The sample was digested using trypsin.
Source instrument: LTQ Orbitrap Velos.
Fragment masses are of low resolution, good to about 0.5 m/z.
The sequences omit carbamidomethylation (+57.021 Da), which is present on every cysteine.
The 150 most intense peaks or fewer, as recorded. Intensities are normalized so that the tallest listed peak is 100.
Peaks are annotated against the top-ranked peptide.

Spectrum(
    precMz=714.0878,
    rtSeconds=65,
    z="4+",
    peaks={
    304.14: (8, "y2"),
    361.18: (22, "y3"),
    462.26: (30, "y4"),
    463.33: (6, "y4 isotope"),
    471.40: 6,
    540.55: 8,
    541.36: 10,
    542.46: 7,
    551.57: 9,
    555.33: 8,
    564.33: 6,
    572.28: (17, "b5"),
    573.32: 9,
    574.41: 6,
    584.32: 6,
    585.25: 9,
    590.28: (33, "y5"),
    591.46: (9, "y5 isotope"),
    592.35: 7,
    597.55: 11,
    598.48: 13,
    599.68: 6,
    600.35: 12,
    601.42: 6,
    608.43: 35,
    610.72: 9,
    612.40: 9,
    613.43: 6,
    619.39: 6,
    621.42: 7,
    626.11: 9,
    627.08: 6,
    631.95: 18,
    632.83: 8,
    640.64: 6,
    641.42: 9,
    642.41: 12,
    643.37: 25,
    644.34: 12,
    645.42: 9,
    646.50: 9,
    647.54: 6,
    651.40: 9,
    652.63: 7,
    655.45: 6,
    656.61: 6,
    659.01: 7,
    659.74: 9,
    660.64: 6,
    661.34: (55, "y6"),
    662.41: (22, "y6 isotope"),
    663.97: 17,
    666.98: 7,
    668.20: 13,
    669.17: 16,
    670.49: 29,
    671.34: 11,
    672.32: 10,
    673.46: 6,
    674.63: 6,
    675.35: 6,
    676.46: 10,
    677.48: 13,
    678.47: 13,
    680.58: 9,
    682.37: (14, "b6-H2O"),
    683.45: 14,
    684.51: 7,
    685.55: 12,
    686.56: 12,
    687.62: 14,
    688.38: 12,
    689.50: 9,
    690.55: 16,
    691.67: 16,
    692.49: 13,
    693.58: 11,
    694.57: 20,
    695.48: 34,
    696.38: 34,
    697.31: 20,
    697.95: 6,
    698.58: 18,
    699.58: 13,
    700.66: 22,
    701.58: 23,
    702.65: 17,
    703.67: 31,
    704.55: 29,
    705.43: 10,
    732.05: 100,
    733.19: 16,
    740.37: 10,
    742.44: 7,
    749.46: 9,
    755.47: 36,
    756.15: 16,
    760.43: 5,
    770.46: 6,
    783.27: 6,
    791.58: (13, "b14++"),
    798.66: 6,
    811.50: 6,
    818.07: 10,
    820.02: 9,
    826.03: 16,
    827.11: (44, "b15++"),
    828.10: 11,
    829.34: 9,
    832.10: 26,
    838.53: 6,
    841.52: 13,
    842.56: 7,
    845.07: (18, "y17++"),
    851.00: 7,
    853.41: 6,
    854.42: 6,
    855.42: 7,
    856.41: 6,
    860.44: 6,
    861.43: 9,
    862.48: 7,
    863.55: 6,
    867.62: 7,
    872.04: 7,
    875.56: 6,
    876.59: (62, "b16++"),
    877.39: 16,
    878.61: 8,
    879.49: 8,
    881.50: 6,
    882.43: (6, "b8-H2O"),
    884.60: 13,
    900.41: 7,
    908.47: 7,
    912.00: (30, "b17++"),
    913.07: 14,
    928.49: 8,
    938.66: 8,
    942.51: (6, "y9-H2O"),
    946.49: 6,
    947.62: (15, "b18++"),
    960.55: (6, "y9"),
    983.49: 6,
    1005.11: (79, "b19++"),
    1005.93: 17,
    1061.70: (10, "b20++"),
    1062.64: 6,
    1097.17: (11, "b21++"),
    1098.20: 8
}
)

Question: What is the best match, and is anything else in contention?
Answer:
1. LAQMQQLSHQDDDAAVAADLAAQTGER, 99%

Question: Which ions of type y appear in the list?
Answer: y2, y3, y4, y5, y6, y9 and y17.

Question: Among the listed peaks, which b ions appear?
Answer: b5, b14, b15, b16, b17, b18, b19, b20 and b21.

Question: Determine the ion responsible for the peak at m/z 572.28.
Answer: m/z 572.28: b5, the first 5 residues (LAQMQ), charge 1+.

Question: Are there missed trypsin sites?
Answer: None.